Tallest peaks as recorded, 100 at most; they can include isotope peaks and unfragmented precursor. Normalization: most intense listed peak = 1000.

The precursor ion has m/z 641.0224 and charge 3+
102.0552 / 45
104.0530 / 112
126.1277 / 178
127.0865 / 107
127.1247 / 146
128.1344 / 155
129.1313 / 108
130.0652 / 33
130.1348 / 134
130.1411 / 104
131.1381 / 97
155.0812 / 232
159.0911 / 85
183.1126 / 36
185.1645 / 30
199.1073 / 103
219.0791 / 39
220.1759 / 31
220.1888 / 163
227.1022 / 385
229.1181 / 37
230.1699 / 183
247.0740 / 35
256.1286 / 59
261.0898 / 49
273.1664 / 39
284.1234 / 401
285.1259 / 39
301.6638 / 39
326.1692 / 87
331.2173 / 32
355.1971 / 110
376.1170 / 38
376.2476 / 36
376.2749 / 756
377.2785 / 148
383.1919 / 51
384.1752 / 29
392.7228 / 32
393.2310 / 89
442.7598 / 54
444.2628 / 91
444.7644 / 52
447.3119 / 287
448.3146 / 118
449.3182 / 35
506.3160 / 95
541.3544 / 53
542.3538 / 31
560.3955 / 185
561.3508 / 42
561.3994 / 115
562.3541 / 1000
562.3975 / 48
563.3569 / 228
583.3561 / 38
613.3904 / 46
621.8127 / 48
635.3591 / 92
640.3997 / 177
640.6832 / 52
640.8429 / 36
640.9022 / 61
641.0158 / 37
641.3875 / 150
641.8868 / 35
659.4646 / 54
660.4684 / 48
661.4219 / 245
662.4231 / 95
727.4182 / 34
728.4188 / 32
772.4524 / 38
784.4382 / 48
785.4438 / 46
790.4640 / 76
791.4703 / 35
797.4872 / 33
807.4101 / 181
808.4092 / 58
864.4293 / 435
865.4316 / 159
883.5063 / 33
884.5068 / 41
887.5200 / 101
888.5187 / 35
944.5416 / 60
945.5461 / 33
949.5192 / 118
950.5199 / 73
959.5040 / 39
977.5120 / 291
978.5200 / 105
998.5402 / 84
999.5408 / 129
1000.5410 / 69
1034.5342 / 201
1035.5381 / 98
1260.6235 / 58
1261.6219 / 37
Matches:
  (+229.16)-YIEGDGIGPEVWK(+229.16) | very strong, 99%
Share of listed intensity explained: 72%; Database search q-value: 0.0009; Order taken from the database: G4-D5
Peak assignments:
immonium E 102.0552
tag reporter 126.1277
internal-GP-CO 127.0865
tag reporter 127.1247
tag reporter 128.1344
tag reporter 129.1313
tag reporter 130.1348
tag reporter 130.1411
tag reporter 131.1381
internal-GP 155.0812
immonium W 159.0911
internal-PE-CO 199.1073
internal-PE 227.1022
internal-EV 229.1181
intact tag 230.1699
y2-NH3++ 273.1664
internal-GPE 284.1234
internal-GPE 13C 285.1259
internal-PEV 326.1692
y3++ 331.2173
y1+ 376.2749
y1+ 13C 377.2785
internal-GPEV 383.1919
b1+ 393.2310
y5++ 444.2628
y5++ 13C 444.7644
b2+ 506.3160
y2+ 562.3541
y2+ 13C 563.3569
b3+ 635.3591
precursor+++ 641.0158
y3+ 661.4219
y3+ 13C 662.4231
y4-H2O+ 772.4524
y4+ 790.4640
y4+ 13C 791.4703
b5+ 807.4101
b5+ 13C 808.4092
b6+ 864.4293
b6+ 13C 865.4316
y5+ 887.5200
y5+ 13C 888.5187
y6+ 944.5416
y6+ 13C 945.5461
a7+ 949.5192
a7+ 13C 950.5199
b7-H2O+ 959.5040
b7+ 977.5120
b7+ 13C 978.5200
b8+ 1034.5342
b8+ 13C 1035.5381
b10+ 1260.6235
b10+ 13C 1261.6219

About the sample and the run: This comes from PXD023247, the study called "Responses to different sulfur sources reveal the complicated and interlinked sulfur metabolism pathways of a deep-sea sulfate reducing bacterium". The sample under study is from Oceanidesulfovibrio marinus. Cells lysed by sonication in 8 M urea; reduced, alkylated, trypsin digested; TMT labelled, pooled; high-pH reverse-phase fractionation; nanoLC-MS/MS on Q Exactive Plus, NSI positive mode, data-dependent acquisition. Sample details: run type: fraction series; strain: CS1; material: cells. Digested with trypsin. Tandem mass spectra were obtained on Q Exactive Plus by means of HCD fragmentation.